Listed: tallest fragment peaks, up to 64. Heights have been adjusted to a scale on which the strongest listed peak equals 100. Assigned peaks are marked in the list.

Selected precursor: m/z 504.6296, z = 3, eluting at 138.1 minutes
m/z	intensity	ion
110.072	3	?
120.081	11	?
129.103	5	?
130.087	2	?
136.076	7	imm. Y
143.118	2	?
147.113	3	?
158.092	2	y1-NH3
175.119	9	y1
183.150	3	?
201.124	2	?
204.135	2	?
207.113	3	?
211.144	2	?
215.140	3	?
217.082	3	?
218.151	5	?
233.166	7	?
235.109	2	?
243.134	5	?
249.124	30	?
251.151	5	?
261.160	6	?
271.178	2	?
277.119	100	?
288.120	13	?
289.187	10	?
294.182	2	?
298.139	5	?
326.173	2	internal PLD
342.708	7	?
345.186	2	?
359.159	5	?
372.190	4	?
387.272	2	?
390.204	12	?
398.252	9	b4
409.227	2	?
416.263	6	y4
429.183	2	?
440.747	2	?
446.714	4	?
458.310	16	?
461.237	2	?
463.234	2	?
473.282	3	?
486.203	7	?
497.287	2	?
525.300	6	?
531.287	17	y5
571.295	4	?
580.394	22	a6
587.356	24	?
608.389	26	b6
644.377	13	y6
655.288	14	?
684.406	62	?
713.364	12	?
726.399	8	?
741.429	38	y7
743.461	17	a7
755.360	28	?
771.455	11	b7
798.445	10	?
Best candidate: RAVAPIYPLDLAGR
Estimated confidence: confident
Calculated monoisotopic mass: 1510.8620 Da
Share of listed intensity explained: 28%
Cleavages seen: 7 of 13
From protein: Carbamoyl phosphate synthetase II (BN1205_030630, B9QN40)
Measured neutral mass: 1510.867 Da
Residues the ladder does not order: R1-A4, P5-I6, L11-G13
Another precursor seems to contribute: KVPEAMGLPEAVLR/3 at m/z 503.95, with y3 387.272, y4 458.310, y5 587.356, y6 684.406, b7 713.364

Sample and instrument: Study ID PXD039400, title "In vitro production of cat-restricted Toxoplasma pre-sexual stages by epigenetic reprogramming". Species listed for the study: Homo sapiens and Toxoplasma gondii RH. Experimental condition: strain: RH AP2XII-1 mAID / AP2XI-2 mAID; material: infected human foreskin fibroblast cells; genotype: AP2XII-1 and AP2XI-2 conditional double knockdown (auxin-inducible degron); treatment: indole-3-acetic acid (AP2 depletion); time: 48 h; medium: DMEM with 10% fetal bovine serum. For digestion, trypsin was used. Instrument of acquisition: Q Exactive HF.